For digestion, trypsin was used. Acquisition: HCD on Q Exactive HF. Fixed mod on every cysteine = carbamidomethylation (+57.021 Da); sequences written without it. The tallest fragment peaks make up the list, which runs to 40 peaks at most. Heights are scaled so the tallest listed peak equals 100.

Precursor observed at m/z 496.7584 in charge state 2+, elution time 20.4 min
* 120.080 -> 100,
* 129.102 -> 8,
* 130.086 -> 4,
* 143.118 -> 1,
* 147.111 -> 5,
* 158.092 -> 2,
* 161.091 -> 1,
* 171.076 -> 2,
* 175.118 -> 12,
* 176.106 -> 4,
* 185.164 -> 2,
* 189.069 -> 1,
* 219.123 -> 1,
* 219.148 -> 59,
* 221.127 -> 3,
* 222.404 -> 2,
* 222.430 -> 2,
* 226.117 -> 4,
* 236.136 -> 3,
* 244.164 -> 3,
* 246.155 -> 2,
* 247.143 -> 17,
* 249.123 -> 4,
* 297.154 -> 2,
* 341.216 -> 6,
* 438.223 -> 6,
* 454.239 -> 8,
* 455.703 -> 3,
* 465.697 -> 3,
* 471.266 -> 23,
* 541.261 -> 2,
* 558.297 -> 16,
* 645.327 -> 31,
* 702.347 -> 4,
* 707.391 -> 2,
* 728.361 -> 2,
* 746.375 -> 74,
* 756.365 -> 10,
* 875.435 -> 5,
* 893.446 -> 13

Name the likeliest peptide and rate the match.
  VFTSSPQAR: near certain, 99%

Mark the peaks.
120.08 F immonium | 158.09 y1-NH3 | 175.12 y1 | 219.15 a2 | 221.13 int(FT-CO) | 226.12 int(PQ) | 236.14 y4 2+ | 246.16 y2 | 247.14 b2 | 249.12 int(FT) | 297.15 int(PQA) | 438.22 y8-H2O 2+ | 454.24 y4-NH3 | 471.27 y4 | 558.30 y5 | 645.33 y6 | 728.36 y7-H2O | 746.38 y7 | 875.44 y8-H2O | 893.45 y8